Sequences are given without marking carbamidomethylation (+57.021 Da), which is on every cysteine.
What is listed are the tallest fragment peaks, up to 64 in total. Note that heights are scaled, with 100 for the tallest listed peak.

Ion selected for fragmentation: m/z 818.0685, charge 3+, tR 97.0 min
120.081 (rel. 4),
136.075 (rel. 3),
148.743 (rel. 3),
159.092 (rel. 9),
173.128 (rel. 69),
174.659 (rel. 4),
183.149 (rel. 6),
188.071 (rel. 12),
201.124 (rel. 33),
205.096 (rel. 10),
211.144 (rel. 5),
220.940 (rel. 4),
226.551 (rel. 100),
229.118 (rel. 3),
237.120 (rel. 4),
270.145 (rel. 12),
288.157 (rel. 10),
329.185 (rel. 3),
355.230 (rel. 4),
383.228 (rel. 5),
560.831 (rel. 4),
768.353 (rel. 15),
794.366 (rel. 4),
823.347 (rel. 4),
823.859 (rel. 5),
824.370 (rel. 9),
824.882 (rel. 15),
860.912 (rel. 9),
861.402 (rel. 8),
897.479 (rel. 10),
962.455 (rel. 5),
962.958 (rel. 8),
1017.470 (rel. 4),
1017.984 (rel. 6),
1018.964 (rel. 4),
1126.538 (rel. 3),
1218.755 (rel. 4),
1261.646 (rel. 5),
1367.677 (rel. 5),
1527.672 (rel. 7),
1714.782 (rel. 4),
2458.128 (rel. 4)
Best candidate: SISLQPLWCALRPHECDLAW
P(correct): 90%
Theoretical neutral mass: 2451.1828 Da
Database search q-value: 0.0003
Source protein: Beta-hexosaminidase (FOMPIDRAFT_1049856, S8E6K6)
Measured neutral mass: 2451.184 Da
Residues the ladder does not order: S1-I2, L4-Q5, P6-W8, A10-A19
Peaks accounted for:
159.092: Imm-W
173.128: a2
183.149: int(PL-CO)
201.124: b2
205.096: y1
211.144: int(PL)
229.118: int(DL)
270.145: b3-H2O
288.157: b3
329.185: int(SLQ)
383.228: b4-H2O
962.455: y15²⁺
962.958: y15²⁺ M+1
1017.470: y16-H2O²⁺
1017.984: y16-NH3²⁺
1126.538: y18²⁺
1367.677: y11
1527.672: y12

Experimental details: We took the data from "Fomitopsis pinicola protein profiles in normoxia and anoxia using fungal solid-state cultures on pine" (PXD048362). The sample was obtained from Fomitopsis pinicola. The peptides come from proteins digested with trypsin. Data were collected on Orbitrap Exploris 480.